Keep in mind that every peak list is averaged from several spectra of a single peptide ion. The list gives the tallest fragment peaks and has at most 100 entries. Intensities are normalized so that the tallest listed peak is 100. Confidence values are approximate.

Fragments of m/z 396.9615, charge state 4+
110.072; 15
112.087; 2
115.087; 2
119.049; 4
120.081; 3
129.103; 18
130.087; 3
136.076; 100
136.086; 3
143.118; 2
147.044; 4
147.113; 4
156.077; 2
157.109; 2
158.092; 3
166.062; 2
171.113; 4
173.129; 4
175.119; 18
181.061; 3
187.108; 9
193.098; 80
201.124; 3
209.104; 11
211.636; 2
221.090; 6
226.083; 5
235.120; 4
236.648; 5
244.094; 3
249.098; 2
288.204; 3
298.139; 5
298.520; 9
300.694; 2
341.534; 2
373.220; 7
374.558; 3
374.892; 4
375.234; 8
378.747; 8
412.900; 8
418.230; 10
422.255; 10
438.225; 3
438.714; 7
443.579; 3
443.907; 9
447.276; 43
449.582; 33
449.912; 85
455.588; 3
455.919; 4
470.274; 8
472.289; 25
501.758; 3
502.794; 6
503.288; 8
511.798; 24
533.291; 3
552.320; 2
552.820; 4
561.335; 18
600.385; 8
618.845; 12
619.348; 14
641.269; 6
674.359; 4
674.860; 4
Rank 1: GYQDVEHRKPSIR [near certain]
Calculated mass: 1583.8168 Da
Taxon: Escherichia coli
Matched peaks: 110.072 is Imm-H, 112.087 is Imm-R-NH3, 136.076 is Imm-Y, 157.109 is y1-H2O+, 158.092 is y1-NH3+, 173.129 is int(SI-CO), 175.119 is y1+, 193.098 is a2+, 201.124 is int(SI), 221.090 is b2+, 236.648 is y4++, 244.094 is int(QD), 288.204 is y2+, 298.520 is y7+++, 300.694 is y5++, 341.534 is y8+++, 374.558 is y9+++, 374.892 is y9+++ iso1, 375.234 is y3+, 378.747 is y6++, 412.900 is y10+++, 447.276 is y7++, 455.588 is y11+++, 455.919 is y11+++ iso1, 472.289 is y4+, 502.794 is y8-H2O++, 503.288 is y8-NH3++, 511.798 is y8++, 552.320 is y9-H2O++, 552.820 is y9-NH3++, 561.335 is y9++, 600.385 is y5+, 618.845 is y10++, 619.348 is y10++ iso1, 674.359 is y11-NH3++, 674.860 is y11-NH3++ iso1

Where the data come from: The sample derives from Escherichia coli. Peptides were fragmented with HCD.